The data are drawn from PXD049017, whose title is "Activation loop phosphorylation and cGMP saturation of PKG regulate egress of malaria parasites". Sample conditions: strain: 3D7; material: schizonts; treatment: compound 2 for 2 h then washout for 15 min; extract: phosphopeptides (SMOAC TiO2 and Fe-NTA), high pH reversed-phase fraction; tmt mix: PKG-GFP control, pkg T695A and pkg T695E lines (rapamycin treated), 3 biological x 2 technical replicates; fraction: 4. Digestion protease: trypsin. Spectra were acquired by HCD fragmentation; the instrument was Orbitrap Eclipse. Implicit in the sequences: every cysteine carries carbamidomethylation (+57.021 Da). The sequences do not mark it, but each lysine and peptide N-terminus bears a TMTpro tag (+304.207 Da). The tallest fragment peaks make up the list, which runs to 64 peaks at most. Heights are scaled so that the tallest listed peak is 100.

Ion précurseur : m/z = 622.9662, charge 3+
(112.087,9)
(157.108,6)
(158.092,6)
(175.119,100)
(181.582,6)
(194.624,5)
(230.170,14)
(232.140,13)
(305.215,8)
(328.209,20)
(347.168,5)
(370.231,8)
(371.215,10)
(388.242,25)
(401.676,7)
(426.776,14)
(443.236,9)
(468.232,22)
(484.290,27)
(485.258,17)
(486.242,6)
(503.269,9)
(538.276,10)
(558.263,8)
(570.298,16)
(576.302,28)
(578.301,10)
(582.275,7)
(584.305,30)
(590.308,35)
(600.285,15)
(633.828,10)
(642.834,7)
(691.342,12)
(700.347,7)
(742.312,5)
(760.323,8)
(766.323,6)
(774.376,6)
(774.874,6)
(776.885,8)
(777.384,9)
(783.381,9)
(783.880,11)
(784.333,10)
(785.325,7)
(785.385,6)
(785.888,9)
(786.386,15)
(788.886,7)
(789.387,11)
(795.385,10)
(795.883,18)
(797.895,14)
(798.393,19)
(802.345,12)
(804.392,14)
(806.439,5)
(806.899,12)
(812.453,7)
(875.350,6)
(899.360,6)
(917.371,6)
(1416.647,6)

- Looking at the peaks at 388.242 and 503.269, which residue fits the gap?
  Difference 115.027, in line with aspartate (D) (residue mass 115.027).

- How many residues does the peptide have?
  10 amino acid residues.

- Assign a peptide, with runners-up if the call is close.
  1) KDDS[+79.9663]DDDGRR: 99%

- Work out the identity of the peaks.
  * 175.119 = y1
* 388.242 = y3
* 194.624 = y3 2+
* 503.269 = y4
* 426.776 = b2 2+
* 484.290 = b3 2+
* 157.108 = y1-H2O
* 158.092 = y1-NH3
* 370.231 = y3-H2O
* 371.215 = y3-NH3
* 485.258 = y4-H2O
* 486.242 = y4-NH3
* 600.285 = y5-H2O
* 802.345 = y7-H3PO4
* 401.676 = y7-H3PO4 2+
* 917.371 = y8-H3PO4
* 633.828 = b6-H3PO4 2+
* 691.342 = b7-H3PO4 2+
* 760.323 = b8-NH3 2+
* 797.895 = b9-H3PO4 2+
* 590.308 = p-H3PO4 3+
* 112.087 = imm. R-NH3
* 305.215 = tag ion
* 798.393 = b9-H3PO4 2+ isotope

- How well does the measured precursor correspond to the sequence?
  Against the calculated m/z of 622.9661, the error is +0.1 ppm.

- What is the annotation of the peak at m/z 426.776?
  At m/z 426.776 the ion is b2 2+, which denotes the first 2 residues (KD), charge 2+.

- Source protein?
  Splicing factor U2AF small subunit, putative (PF3D7_1119300, Q8IIH4), residues 203 to 212.

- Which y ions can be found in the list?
  y1, y3 and y4.